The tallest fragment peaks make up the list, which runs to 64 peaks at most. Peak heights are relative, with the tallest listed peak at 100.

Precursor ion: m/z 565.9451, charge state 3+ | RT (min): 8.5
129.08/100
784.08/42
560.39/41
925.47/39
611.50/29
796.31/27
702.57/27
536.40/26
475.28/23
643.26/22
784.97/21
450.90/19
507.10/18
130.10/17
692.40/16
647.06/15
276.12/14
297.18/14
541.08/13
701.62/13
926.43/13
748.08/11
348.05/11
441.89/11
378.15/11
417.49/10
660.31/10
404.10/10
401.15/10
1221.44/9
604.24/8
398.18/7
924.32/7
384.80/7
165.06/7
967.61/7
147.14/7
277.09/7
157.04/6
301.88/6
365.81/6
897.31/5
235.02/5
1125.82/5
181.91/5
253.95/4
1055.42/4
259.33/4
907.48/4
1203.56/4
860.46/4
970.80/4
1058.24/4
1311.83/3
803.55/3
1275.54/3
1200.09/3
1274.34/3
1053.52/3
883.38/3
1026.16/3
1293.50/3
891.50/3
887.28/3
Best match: KFQAPAKESCVECQK
Chance of being right: 99%
Formula: C72H118N20O23S2
Intensity explained: 53%
Bond coverage: 10 of 14
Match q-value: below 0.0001
Protein: LIM domain and actin-binding protein 1 (Lima1, Q9ERG0)
Neutral mass: 1694.813 Da
Order taken from the database: P5-A6, S9-V11, C13-Q14
Peak assignments: 129.08 = y1-H2O, 784.08 = y14++, 925.47 = y8, 611.50 = y11++, 796.31 = y7, 475.28 = b4, 643.26 = b6, 450.90 = b8++, 507.10 = y4, 647.06 = y12++, 276.12 = b2, 926.43 = y8 isotope, 441.89 = b8-H2O++, 378.15 = y3, 660.31 = b12++, 404.10 = b3, 1221.44 = y11, 147.14 = y1, 1203.56 = y11-H2O, 1275.54 = y12-NH3, 1053.52 = y9

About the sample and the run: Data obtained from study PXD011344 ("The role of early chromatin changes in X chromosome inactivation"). Origin (species): Mus musculus. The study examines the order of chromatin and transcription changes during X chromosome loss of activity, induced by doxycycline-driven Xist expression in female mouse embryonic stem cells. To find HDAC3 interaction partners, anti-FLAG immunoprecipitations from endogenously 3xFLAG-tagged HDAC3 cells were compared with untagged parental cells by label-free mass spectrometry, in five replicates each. Recorded for this sample: strain: TX1072 female embryonic stem cell line or derived clone; material: embryonic stem cell nuclear extract; extract: anti-FLAG immunoprecipitation, on-bead digest. The protein sample was treated with trypsin for digestion. Setup: Orbitrap Fusion, HCD. Low-resolution MS/MS; allow 0.5 m/z on fragment masses.